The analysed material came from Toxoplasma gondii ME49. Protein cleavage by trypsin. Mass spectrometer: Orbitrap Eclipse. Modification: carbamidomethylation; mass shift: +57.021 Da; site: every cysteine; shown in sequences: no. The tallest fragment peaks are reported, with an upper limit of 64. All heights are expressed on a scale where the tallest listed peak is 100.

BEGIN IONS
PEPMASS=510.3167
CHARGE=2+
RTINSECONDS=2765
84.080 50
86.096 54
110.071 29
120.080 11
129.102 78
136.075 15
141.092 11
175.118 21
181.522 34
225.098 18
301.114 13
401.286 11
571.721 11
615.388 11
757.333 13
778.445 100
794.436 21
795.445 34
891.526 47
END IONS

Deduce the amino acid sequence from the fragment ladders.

Converting the precursor at m/z 510.3167 (2+) to neutral mass gives 1018.619 Da.

y ladder as read from the C-terminus, with water plus a proton (19.018) as the base:
y1 175.118: +156.100 = R
y3 401.286: +226.168 = a mass that would fit L/I + L/I
y5 615.388: +214.102 = possibly D + V (order not shown)
y6 778.445: +163.057 = Y
y7 891.526: +113.081 = L/I
Step from the last y ion to MH+: 128.10 = K

Together the steps give KLY(214.102 Da)(226.168 Da)R, with each open stretch written as its mass. I and L are not distinguished.

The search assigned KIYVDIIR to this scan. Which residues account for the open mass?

214.102 = VD (calculated 214.095)
226.168 = II (calculated 226.168)
The whole peptide comes to 1018.618 Da, against 1018.619 measured.

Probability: 0.99
Peak labels: y1 +R = 175.118, y3 +II = 401.286, y5 +VD = 615.388, y6 +Y = 778.445, y7 +I = 891.526, immonium K-NH3 = 84.080, immonium L/I = 86.096, immonium Y = 136.075